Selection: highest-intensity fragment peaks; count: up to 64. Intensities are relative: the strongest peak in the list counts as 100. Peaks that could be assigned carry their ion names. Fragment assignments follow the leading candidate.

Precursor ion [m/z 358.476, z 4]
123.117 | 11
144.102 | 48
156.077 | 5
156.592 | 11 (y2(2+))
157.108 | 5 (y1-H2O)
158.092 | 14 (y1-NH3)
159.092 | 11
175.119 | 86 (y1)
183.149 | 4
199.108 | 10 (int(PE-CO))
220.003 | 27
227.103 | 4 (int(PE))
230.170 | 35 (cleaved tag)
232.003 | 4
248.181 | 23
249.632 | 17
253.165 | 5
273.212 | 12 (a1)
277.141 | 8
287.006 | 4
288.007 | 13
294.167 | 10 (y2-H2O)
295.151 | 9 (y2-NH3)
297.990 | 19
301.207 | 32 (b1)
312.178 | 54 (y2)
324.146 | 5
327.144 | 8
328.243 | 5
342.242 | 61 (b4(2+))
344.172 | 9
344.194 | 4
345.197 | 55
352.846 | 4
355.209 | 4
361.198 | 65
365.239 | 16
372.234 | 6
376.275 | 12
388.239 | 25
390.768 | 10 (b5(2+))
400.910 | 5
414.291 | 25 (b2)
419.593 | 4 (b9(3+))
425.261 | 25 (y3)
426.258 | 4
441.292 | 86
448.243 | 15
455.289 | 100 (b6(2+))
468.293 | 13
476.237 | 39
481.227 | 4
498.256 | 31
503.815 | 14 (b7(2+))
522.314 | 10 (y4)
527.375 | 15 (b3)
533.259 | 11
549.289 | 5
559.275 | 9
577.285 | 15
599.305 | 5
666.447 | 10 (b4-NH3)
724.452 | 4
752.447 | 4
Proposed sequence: [TMT6plex]-ALLRPEPLHR
ID confidence: 99%
Not ruled out: n/a
Elemental formula: C62[13C]4H112N19[15N]O15
Theoretical neutral mass: 1429.8721 Da
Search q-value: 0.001
Protein match: Phosphatidylserine lipase ABHD16A (ABHD16A, O95870)
Residues: 181-190
Neutral mass: 1429.875 Da
Stretches of unproven order: none

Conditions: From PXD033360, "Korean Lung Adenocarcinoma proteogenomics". Origin (species): Homo sapiens. The proteins were cleaved with trypsin. Measured on Q Exactive (HCD).